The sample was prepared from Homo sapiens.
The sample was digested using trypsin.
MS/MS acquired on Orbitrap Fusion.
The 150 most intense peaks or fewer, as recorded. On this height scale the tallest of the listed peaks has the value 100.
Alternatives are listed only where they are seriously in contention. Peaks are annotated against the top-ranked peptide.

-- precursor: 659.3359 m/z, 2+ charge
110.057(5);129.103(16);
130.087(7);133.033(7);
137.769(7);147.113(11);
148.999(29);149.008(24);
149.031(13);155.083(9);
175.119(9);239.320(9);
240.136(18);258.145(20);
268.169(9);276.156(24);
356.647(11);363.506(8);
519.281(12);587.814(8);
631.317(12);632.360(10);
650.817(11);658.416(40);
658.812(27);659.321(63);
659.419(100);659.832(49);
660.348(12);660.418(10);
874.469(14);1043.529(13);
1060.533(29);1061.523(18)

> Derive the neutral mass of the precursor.
1316.657 Da, from (m/z − 1.00728) × 2.

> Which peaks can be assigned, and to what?
147.113 → y_1
276.156 → y_2
519.281 → y_4
632.360 → y_5
874.469 → y_7
1060.533 → y_9
258.145 → b_3
129.103 → y_1-H2O
130.087 → y_1-NH3
240.136 → b_3-H2O
650.817 → parent-NH3++

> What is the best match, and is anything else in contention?
- GSIGENQIKDEK, 0.99

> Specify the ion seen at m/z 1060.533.
At m/z 1060.533: y_9, corresponding to the last 9 residues (GENQIKDEK), charge 1+.

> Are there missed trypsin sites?
missed=1; after K9.

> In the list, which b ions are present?
b3.